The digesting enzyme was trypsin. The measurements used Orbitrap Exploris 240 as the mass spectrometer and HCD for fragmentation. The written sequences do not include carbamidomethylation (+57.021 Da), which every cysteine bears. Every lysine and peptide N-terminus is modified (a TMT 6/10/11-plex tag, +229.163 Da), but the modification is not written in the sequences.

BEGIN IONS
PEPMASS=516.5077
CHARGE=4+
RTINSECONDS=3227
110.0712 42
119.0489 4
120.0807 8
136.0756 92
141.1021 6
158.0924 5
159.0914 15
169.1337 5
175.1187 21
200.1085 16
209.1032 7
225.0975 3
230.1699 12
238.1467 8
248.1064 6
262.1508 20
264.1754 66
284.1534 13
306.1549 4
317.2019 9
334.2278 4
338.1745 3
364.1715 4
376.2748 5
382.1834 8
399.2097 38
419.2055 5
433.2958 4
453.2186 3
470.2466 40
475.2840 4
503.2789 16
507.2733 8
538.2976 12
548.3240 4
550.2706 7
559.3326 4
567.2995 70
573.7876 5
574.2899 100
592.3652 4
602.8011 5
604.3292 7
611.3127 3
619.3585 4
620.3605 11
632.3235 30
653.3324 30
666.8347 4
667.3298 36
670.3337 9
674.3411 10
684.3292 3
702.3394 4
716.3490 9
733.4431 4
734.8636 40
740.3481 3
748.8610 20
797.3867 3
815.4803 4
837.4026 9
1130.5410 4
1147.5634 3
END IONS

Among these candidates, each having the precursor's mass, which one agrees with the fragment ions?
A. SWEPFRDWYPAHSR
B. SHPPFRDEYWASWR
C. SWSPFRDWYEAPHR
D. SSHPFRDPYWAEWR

It's A: SWEPFRDWYPAHSR. Number of matched b and y ions: 17 for A, 3 for B, 3 for C and 2 for D.

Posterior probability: 0.99
Matched peaks:
175.12 y1
262.15 y2
399.21 y3
200.11 y3^2
470.25 y4
567.30 y5
284.15 y5^2
306.15 y7^3
716.35 y11^2
317.20 b1
503.28 b2
632.32 b3
1147.56 b7
574.29 b7^2
667.33 b8^2
748.86 b9^2
797.39 b10^2
158.09 y1-NH3
382.18 y3-NH3
453.22 y4-NH3
550.27 y5-NH3
1130.54 b7-NH3
740.35 b9-NH3^2
475.28 a2
604.33 a3
209.10 AH internal
225.10 HS internal
419.21 FRD internal
702.34 PFRDW internal
110.07 imm(H)
120.08 imm(F)
136.08 imm(Y)
159.09 imm(W)
230.17 cleaved tag